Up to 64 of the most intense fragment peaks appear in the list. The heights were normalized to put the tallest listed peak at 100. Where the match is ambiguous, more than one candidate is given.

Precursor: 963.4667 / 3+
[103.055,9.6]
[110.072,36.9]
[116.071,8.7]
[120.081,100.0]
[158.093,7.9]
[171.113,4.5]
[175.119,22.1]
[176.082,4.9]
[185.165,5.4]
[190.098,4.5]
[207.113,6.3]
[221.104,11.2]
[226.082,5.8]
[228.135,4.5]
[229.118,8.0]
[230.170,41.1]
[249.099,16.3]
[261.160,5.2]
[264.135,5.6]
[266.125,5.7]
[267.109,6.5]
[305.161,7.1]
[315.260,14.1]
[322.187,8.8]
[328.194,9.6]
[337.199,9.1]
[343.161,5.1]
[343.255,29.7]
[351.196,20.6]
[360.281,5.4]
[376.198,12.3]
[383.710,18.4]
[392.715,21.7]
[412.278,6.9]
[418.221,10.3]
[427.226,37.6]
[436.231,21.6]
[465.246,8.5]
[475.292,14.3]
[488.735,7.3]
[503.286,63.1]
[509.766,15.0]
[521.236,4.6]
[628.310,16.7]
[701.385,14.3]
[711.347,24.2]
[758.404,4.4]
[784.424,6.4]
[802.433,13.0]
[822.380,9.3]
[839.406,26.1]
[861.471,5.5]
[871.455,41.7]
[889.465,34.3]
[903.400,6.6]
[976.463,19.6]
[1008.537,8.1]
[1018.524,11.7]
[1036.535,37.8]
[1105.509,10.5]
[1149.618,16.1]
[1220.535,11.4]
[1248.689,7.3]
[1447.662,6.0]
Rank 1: [+229.1629]-LC[+57.0215]PTTSFLVENLDEHQM[+15.9949]YE[+14.0157]FR
Estimated confidence: 90%
Mods: a TMT 6/10/11-plex tag on the N-terminus, carbamidomethylation on C2, oxidation on M17 and methylation on E19
Chemical formula: C125[13C]4H195N30[15N]O40S2
Monoisotopic mass: 2887.3724 Da
Precursor error: +2.0 ppm
Measured neutral mass: 2887.378 Da
Order not shown by the fragments: P3-T4, E10-H15, Q16-M17
Ions assigned:
[103.055,9.6] <none>
[110.072,36.9] <immonium H>
[116.071,8.7] <none>
[120.081,100.0] <immonium F>
[158.093,7.9] <y1-NH3>
[171.113,4.5] <none>
[175.119,22.1] <y1>
[176.082,4.9] <none>
[185.165,5.4] <none>
[190.098,4.5] <none>
[207.113,6.3] <none>
[221.104,11.2] <none>
[226.082,5.8] <none>
[228.135,4.5] <internal NL>
[229.118,8.0] <internal VE>
[230.170,41.1] <whole tag>
[249.099,16.3] <internal EH-H2O>
[261.160,5.2] <internal FL>
[264.135,5.6] <none>
[266.125,5.7] <internal HQ>
[267.109,6.5] <internal EH>
[305.161,7.1] <y2-NH3>
[315.260,14.1] <a1>
[322.187,8.8] <y2>
[328.194,9.6] <none>
[337.199,9.1] <none>
[343.161,5.1] <internal VEN>
[343.255,29.7] <b1>
[351.196,20.6] <none>
[360.281,5.4] <none>
[376.198,12.3] <none>
[383.710,18.4] <none>
[392.715,21.7] <none>
[412.278,6.9] <none>
[418.221,10.3] <none>
[427.226,37.6] <none>
[436.231,21.6] <none>
[465.246,8.5] <y3>
[475.292,14.3] <a2>
[488.735,7.3] <none>
[503.286,63.1] <b2>
[509.766,15.0] <none>
[521.236,4.6] <none>
[628.310,16.7] <y4>
[701.385,14.3] <b4>
[711.347,24.2] <y5-CH4SO>
[758.404,4.4] <none>
[784.424,6.4] <b5-H2O>
[802.433,13.0] <b5>
[822.380,9.3] <none>
[839.406,26.1] <y6-CH4SO>
[861.471,5.5] <a6>
[871.455,41.7] <b6-H2O>
[889.465,34.3] <b6>
[903.400,6.6] <y6>
[976.463,19.6] <y7-CH4SO>
[1008.537,8.1] <a7>
[1018.524,11.7] <b7-H2O>
[1036.535,37.8] <b7>
[1105.509,10.5] <y8-CH4SO>
[1149.618,16.1] <b8>
[1220.535,11.4] <y9-CH4SO>
[1248.689,7.3] <b9>
[1447.662,6.0] <y11-CH4SO>

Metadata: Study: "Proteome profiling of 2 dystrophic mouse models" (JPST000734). The sample under study is from Mus musculus. The sample: strain: C57BL/6 background; material: tibialis anterior muscle; health: mixed: healthy and Duchenne muscular dystrophy models; time: 16 weeks of age; multiplexed genotypes: wild type, mdx, mdx52 (3 mice each); fraction: IEF fraction 62. The digest was prepared with trypsin. Instrument: Q Exactive, HCD.